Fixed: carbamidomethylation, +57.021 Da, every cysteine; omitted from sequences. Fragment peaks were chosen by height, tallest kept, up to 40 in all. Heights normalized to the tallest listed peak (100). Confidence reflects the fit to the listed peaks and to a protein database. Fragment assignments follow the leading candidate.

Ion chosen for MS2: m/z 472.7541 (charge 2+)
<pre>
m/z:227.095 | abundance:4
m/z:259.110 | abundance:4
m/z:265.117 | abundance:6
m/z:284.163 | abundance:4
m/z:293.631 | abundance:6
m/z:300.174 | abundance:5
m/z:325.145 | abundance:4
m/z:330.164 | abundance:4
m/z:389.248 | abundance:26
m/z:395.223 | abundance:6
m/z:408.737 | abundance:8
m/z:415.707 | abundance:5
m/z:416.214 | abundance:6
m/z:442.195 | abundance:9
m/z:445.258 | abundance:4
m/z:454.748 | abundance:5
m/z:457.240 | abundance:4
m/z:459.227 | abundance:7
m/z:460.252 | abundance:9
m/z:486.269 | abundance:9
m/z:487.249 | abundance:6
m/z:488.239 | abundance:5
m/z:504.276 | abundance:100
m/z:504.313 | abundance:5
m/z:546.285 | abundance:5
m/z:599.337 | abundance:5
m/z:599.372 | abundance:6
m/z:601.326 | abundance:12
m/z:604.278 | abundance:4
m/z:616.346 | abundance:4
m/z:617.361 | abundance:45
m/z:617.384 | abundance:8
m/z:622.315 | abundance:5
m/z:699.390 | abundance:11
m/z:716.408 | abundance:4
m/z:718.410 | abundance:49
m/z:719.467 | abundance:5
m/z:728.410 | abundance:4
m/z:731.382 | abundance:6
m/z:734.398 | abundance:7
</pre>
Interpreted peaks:
- y3, 389.248
- y4, 504.276
- y5, 617.361
- y6, 718.410
- y4-H2O, 486.269
- y4-NH3, 487.249
- y5-H2O²⁺, 300.174
- TLD internal, 330.164
Candidates, best first:
- EPTLDTLR - 0.99
Elemental formula: C40H69N11O15
Calculated mass: 943.4975 Da
Matched intensity: 57%
Protein match: Arylamine N-acetyltransferase (CCNA_01634, A0A0H3C732)
Residues: 25-32
Organism: Caulobacter vibrioides
Measured neutral mass: 943.494 Da
Order not fixed by the main ion series: E1-P2, T6-R8

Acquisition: Derived from Caulobacter vibrioides NA1000. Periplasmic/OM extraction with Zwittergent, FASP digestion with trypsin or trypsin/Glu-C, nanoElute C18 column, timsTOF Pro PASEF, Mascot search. Conditions of this sample: strain: NA1000; medium: PYE. Digestion: trypsin. Source instrument: timsTOF Pro.